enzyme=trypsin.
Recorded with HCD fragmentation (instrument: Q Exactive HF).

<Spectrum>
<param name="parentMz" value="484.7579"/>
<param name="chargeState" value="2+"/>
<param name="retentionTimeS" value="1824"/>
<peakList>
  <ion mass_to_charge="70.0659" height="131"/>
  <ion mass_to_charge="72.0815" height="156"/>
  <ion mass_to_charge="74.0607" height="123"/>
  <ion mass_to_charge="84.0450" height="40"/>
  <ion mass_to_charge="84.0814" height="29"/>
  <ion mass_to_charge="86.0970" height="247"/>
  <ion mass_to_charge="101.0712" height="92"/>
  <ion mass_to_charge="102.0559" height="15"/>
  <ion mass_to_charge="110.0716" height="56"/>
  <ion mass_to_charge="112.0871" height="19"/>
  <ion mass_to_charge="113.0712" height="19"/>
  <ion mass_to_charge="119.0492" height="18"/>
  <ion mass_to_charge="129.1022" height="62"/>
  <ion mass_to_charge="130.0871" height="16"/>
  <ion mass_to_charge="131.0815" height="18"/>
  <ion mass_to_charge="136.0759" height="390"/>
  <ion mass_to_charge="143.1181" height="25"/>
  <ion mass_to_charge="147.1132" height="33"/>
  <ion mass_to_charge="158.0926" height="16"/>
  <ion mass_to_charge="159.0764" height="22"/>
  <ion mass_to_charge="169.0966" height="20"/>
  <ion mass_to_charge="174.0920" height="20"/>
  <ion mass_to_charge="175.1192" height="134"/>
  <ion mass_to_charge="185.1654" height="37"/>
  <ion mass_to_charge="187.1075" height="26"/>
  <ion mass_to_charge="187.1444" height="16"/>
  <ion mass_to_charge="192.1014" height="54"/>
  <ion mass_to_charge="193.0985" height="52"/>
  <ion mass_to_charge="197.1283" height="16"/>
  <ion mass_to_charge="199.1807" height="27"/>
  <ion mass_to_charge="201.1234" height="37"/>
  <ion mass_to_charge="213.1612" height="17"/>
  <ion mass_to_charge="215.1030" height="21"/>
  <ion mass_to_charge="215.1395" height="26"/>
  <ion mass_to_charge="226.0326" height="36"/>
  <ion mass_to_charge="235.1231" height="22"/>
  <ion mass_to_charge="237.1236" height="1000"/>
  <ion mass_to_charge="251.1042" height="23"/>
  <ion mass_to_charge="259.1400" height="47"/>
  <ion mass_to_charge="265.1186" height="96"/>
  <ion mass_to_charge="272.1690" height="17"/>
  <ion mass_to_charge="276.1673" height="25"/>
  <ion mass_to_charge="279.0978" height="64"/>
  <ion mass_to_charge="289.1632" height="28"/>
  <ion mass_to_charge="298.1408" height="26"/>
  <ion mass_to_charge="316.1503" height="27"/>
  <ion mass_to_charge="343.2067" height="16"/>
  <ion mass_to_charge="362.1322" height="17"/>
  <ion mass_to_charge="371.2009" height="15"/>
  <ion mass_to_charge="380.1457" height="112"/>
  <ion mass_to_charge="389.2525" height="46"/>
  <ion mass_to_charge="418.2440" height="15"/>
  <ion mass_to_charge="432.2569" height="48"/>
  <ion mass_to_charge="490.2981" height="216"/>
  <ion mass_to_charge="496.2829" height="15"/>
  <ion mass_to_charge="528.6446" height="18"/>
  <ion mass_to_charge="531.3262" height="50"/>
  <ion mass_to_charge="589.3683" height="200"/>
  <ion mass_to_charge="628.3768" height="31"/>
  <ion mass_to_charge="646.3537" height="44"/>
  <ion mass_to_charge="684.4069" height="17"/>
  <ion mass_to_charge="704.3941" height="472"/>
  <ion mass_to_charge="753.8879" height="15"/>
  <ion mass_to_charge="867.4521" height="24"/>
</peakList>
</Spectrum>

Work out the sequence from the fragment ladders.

The precursor, m/z 484.7579 with charge state 2+, has neutral mass 967.501 Da.

y series read C-terminus first; origin at water plus a proton (19.018):
y1 175.1192: +156.1014 = R
y2 276.1673: +101.0481 = T
y3 389.2525: +113.0852 = L/I
y4 490.2981: +101.0456 = T
y5 589.3683: +99.0702 = V
y6 704.3941: +115.0258 = D
y7 867.4521: +163.0580 = Y
Step from the final y ion to the whole peptide (MH+): 101.06 = T

Beginning at a proton (1.007), read the b ions from the N-terminus:
b2 265.1186: +264.1113 = possibly T + Y (order not shown)
b3 380.1457: +115.0271 = D

Record: peptide TYDVTITR, matched; mass 967.497 Da, calculated. The steps do not tell L from I, so the letters chosen there are not shown by the ladders.

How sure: 99%
Assigned peaks: a2 237.12 | y6 704.39 | Y immonium 136.08 | L/I immonium 86.10 | y4 490.30 | y5 589.37 | V immonium 72.08 | y1 175.12 | a1 74.06 | b3 380.15 | b2 265.12 | int YD 279.10 | y2-NH3 259.14 | y3 389.25 | int VT 201.12 | int DVT 316.15 | int TI 215.14 | int DVT-H2O 298.14 | int DV-CO 187.11 | y2 276.17 | y7 867.45 | int YD-CO 251.10 | int DV 215.10 | R-NH3 immonium 112.09 | b3-H2O 362.13 | y1-NH3 158.09 | int TI-CO 187.14 | int TI-H2O 197.13